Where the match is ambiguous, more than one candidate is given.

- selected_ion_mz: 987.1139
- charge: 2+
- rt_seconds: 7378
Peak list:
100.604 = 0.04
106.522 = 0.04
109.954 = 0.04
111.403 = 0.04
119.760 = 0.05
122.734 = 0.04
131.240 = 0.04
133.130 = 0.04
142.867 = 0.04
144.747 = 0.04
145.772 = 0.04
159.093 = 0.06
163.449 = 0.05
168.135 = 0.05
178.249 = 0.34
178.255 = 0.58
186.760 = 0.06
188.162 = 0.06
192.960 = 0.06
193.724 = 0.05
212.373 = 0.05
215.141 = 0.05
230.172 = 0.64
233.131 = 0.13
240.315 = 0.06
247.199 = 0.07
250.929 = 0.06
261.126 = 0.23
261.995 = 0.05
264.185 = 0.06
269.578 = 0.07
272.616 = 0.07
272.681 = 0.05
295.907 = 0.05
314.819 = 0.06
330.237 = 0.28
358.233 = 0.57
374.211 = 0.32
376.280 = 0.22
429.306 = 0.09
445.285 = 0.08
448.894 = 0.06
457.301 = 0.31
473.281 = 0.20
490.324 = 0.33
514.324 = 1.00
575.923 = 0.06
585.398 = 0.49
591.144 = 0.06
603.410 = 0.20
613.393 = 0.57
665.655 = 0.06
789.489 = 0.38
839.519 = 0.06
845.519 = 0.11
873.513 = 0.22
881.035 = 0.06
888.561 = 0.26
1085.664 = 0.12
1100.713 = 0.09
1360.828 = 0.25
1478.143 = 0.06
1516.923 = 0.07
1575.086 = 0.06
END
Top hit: (+229.16)-QVGVPYIVVWLNK(+229.16) (confident)
Mods: a TMT 6/10/11-plex tag on the N-terminus and a TMT 6/10/11-plex tag on K13 | Mass error: +11.0 ppm | Bond coverage: 10 of 12 | Observed mass: 1972.213 Da | Order not shown by the fragments: P5-Y6, I7-V8
Fragment ions:
ion	m/z
imm. W	159.093
whole tag	230.172
int. PY-CO	233.131
int. PY	261.126
a1	330.237
b1	358.233
int. PYI	374.211
y1	376.280
a2	429.306
b2	457.301
int. VPYI	473.281
y2	490.324
b3	514.324
y3-H2O	585.398
y3	603.410
b4	613.393
y4	789.489
a6	845.519
b6	873.513
y5	888.561
b8	1085.664
y7	1100.713
y9	1360.828
y11	1516.923

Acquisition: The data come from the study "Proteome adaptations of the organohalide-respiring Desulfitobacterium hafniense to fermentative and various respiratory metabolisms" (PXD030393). The sample is from Desulfitobacterium hafniense DCB-2. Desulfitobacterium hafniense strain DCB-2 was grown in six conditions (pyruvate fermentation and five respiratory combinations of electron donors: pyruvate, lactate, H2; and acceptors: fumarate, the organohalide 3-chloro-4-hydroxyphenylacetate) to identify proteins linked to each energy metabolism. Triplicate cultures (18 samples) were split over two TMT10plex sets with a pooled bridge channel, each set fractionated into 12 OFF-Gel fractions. Sample conditions: strain: DCB-2; material: cells; extract: OFF-Gel peptide fraction; fraction: 12. The digesting enzyme was trypsin. MS/MS on Orbitrap Fusion Lumos, fragmentation by HCD.